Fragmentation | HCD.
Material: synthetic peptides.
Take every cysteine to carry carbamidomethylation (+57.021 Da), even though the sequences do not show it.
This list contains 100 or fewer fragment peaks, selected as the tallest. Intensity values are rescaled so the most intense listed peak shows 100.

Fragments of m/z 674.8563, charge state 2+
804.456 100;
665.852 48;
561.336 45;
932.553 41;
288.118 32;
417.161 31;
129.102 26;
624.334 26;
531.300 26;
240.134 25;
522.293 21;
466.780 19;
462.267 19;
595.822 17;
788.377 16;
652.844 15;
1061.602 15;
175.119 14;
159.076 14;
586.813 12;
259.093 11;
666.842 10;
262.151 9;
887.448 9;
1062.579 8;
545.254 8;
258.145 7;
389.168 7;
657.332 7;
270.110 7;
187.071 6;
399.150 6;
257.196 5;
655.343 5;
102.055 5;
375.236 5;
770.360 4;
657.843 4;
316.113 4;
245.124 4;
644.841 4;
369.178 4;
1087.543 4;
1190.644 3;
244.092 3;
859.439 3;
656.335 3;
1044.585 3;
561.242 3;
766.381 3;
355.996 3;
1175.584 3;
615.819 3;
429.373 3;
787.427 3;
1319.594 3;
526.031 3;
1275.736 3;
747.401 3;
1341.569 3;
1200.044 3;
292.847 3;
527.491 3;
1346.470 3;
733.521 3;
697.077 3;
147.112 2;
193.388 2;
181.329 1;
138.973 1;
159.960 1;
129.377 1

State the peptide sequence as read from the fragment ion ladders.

For the precursor at m/z 674.8563 in charge state 2+, the neutral mass is 1347.698 Da.

Series: y; read from: C-terminus; start: water plus a proton (19.018):
y1 175.119: +156.101 = R
y2 262.151: +87.032 = S
y3 375.236: +113.085 = L/I
y4 462.267: +87.031 = S
y5 561.336: +99.069 = V
y7 804.456: +243.120 = possibly D + K, or G + W, or R + S (order not shown)
y8 932.553: +128.097 = K
y9 1061.602: +129.049 = E
y10 1190.644: +129.042 = E
From the last y ion to the intact peptide (MH+): 158.06 = possibly A + S, or G + T (order not shown)

Reading the b ions from the N-terminus, with a proton (1.007) as the start:
b2 159.076: +158.069 = possibly A + S, or G + T (order not shown)
b3 288.118: +129.042 = E
b4 417.161: +129.043 = E
b5 545.254: +128.093 = K
b7 788.377: +243.123 = possibly D + K, or R + S (order not shown)
b8 887.448: +99.071 = V

From these steps alone: <158.069>EEK<243.123>VSLSR. Mass does not tell L from I, so L stands for either.

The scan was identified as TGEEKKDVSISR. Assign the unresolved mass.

Gap 158.069 -> TG (158.069)
Gap 243.123 -> KD (243.122)
Its calculated mass is 1347.699 Da, and the precursor gives 1347.698.

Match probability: 99%
Peaks accounted for: 175.12: y1, 262.15: y2, 375.24: y3, 462.27: y4, 561.34: y5, 804.46: y7, 932.55: y8, 466.78: y8++, 1061.60: y9, 531.30: y9++, 1190.64: y10, 595.82: y10++, 624.33: y11++, 159.08: b2, 288.12: b3, 417.16: b4, 545.25: b5, 788.38: b7, 887.45: b8, 245.12: y2-NH3, 787.43: y7-NH3, 522.29: y9-H2O++, 586.81: y10-H2O++, 615.82: y11-NH3++, 270.11: b3-H2O, 399.15: b4-H2O, 655.34: b6-H2O, 770.36: b7-H2O, 389.17: a4, 665.85: p-H2O++, 187.07: internal-GE, 240.13: internal-EK-H2O, 257.20: internal-KK, 258.15: internal-EK, 259.09: internal-EE, 316.11: internal-GEE, 102.06: imm(E)